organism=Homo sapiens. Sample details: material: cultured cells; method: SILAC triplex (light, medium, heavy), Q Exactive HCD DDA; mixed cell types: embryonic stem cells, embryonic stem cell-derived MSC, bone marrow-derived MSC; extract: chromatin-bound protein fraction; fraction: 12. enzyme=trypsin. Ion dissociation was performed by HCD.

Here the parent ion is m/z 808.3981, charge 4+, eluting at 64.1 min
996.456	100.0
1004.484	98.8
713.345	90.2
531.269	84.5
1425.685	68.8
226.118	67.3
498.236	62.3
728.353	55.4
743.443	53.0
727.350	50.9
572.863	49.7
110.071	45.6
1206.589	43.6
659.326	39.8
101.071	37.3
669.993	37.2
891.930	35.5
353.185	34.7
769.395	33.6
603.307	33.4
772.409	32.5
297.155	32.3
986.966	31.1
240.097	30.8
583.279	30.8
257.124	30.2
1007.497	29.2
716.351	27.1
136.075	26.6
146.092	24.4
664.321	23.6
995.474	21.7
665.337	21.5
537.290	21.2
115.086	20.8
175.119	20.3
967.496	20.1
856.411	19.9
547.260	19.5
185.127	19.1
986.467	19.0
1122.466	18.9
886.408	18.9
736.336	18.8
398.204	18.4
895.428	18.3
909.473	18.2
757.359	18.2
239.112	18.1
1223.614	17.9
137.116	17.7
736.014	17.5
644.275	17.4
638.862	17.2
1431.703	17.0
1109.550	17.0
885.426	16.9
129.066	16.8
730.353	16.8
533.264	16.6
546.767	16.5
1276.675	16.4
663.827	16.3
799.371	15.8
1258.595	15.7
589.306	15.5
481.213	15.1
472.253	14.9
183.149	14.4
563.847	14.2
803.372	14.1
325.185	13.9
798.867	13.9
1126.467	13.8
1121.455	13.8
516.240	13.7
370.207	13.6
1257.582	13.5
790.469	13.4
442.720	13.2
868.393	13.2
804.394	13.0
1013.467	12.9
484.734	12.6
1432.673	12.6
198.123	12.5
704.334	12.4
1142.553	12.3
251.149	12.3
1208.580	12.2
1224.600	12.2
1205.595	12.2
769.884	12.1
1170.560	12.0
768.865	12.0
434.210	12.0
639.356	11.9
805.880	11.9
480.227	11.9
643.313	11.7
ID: QQLYQSHQPLPQATGQPASSSSHLQPMQR, 99%
Formula: C137H216N44O45S | Theoretical neutral mass: 3229.5687 Da | Intensity explained: 62% | From protein: Transcription factor 20 (TCF20, Q9UGU0) | Residues: 185-213 | Species: Homo sapiens | Residues whose order the peaks leave open: Q5-H7, P9-L10, P11-Q12, G15-Q16, P17-A18, M27-Q28
Fragment annotation:
101.071 a1
110.071 immonium H
136.075 immonium Y
175.119 y1
198.123 int. QP-CO
226.118 int. QP
239.112 b2-H2O
240.097 b2-NH3
251.149 int. HL
257.124 b2
297.155 int. PQA
353.185 b3-NH3
370.207 b3
398.204 int. PQAT
434.210 y3
481.213 int. QSHQ
498.236 b8-H2O²⁺
516.240 b4-NH3
531.269 y4
533.264 b4
546.767 b9-H2O²⁺
547.260 b9-NH3²⁺
583.279 int. PQATGQ
603.307 b10-H2O²⁺
643.313 b5-H2O
659.326 y5
669.993 y19³⁺
704.334 y13-H2O²⁺
713.345 y13²⁺
716.351 b12-NH3²⁺
730.353 b6-H2O
768.865 y14-NH3²⁺
772.409 y6
805.880 y15²⁺
856.411 y16²⁺
868.393 b7-NH3
885.426 b7
891.930 y17²⁺
909.473 y7
995.474 b8-H2O
996.456 b8-NH3
1004.484 y19²⁺
1013.467 b8
1109.550 y21²⁺
1170.560 y10
1205.595 b10-H2O
1206.589 b10-NH3
1223.614 b10
1257.582 y11
1258.595 y11+i
1425.685 y13
1431.703 b12-NH3